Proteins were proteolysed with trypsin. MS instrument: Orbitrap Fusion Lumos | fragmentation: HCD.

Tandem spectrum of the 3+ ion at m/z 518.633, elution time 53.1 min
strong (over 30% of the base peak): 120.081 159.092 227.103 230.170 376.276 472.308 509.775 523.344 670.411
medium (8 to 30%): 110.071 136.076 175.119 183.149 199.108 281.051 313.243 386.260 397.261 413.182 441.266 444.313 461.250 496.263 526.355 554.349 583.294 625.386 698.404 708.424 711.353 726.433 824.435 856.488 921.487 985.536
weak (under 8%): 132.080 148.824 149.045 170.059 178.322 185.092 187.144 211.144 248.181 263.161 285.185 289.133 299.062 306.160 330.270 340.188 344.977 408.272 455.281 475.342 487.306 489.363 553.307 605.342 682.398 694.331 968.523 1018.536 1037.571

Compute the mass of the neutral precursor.
Take the m/z, subtract 1.00728, multiply what remains by 3, and you get 1552.877 Da.

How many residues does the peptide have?
Residues: 8.

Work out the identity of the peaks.
120.08 is immonium F, 159.09 is immonium W, 199.11 is PE-28 internal, 227.10 is PE internal, 230.17 is tag ion, 285.19 is b3^2, 376.28 is y1, 413.18 is PEW internal, 444.31 is a2, 455.28 is b2-17, 472.31 is b2, 523.34 is y2, 670.41 is y3, 698.40 is b4, 856.49 is y4, 985.54 is y5

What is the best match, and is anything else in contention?
1. NK(tmt)PEWFFK(tmt), very strong

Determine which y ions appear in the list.
y1, y2, y3, y4 and y5.

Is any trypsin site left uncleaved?
There are none.

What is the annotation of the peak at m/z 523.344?
At m/z 523.344 the ion is y2, which denotes the last 2 residues (FK), charge 1+.

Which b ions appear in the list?
b2, b3 and b4.